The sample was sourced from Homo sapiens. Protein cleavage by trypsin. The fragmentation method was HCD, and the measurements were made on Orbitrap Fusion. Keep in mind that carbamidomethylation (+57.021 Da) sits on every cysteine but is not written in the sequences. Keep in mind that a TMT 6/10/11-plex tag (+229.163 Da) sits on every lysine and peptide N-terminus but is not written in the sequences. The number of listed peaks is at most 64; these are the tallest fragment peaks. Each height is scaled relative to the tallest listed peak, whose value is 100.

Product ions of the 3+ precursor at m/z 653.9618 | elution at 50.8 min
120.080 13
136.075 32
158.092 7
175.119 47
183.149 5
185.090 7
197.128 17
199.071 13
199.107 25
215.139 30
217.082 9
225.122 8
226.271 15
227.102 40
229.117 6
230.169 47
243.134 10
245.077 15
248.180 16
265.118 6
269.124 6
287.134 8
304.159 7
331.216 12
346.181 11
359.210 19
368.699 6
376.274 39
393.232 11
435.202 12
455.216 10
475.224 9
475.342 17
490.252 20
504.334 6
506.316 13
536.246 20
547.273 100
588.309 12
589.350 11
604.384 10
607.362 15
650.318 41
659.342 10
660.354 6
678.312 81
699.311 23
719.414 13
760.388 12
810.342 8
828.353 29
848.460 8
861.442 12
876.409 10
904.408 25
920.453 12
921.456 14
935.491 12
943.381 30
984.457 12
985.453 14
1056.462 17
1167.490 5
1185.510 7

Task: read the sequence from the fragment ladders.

The neutral mass of the precursor (m/z 653.9618, 3+) is 1958.864 Da.

y series, C-terminal residue first, counted from water plus a proton (19.018):
y1 175.119: +156.101 = R
y2 304.159: +129.040 = E
y3 435.202: +131.043 = M
y4 536.246: +101.044 = T
y5 699.311: +163.065 = Y
y6 828.353: +129.042 = E
y7 943.381: +115.028 = D
y8 1056.462: +113.081 = L/I
y9 1185.510: +129.048 = E
Remaining mass between the last y ion and MH+: 774.36 = unidentified residues

We read the b series from the N-terminus, starting from a proton (1.007):
b1 359.210: +358.203 = E with the terminal +229.16
b2 490.252: +131.042 = M
b3 547.273: +57.021 = G
b4 678.312: +131.039 = M
b6 904.408: +226.096 = a gap that could be E + P

b 678.312 plus y 1185.510 differs from the neutral mass plus two protons by 97.06 = P

The peptide assignment is EMGMPELDEYTMER, for which the calculated mass is 1958.863 Da. The mass differences alone cannot distinguish L from I.

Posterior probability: 99%
Interpreted peaks:
ion	m/z
b3	547.273
b4	678.312
y1	175.119
tag ion	230.169
a4	650.318
internal PE	227.102
imm Y	136.075
internal EL-CO	215.139
y7	943.381
y6	828.353
b6	904.408
internal PE-CO	199.107
y5	699.311
y4	536.246
b2	490.252
b1	359.210
y8	1056.462
internal DE	245.077
a1	331.216
y3	435.202
a6	876.409
internal EL	243.134
internal DE-CO	217.082
internal EL-H2O	225.122
y2-NH3	287.134
y6-H2O	810.342
y9	1185.510
y1-NH3	158.092
y2	304.159
internal YT	265.118
internal LD	229.117
y9-H2O	1167.490